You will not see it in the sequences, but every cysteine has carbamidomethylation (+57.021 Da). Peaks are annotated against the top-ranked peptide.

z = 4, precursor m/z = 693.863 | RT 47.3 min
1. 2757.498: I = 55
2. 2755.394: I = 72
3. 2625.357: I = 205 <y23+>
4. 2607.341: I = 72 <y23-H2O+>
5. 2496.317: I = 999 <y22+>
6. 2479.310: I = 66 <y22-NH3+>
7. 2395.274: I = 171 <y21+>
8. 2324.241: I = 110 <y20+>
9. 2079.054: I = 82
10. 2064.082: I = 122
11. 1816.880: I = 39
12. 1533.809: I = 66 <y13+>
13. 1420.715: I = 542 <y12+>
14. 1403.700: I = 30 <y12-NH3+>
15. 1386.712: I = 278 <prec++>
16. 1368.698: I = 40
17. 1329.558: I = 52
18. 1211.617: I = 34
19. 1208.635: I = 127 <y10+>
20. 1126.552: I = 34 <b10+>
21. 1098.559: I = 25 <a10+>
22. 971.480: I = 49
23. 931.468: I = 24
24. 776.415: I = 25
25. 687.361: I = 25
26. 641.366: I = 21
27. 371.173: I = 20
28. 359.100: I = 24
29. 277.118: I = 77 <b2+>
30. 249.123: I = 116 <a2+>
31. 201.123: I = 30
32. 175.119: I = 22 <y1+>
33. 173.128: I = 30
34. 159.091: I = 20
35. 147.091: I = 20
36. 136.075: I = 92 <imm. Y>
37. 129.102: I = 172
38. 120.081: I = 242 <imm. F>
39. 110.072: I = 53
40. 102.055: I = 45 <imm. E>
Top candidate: FETATLRSGYLLPDTKAYGDRIER 0.90
Chemical formula: C123H194N34O39 | Monoisotopic mass: 2771.4242 Da | Intensity explained: 77% | Bonds covered: 9 of 23 | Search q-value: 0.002 | From protein: Endoplasmin (Hsp90b1, P08113) | Species: Mus musculus | Precursor neutral mass: 2771.423 Da | Stretches of unproven order: T5-Y10, P13-D14, T15-E23

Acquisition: The sample under study is from Mus musculus. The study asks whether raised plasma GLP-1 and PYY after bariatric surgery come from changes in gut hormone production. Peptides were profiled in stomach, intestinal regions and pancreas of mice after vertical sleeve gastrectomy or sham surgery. Which protease was used? None; the peptides were measured undigested. The peptides were measured on Q Exactive.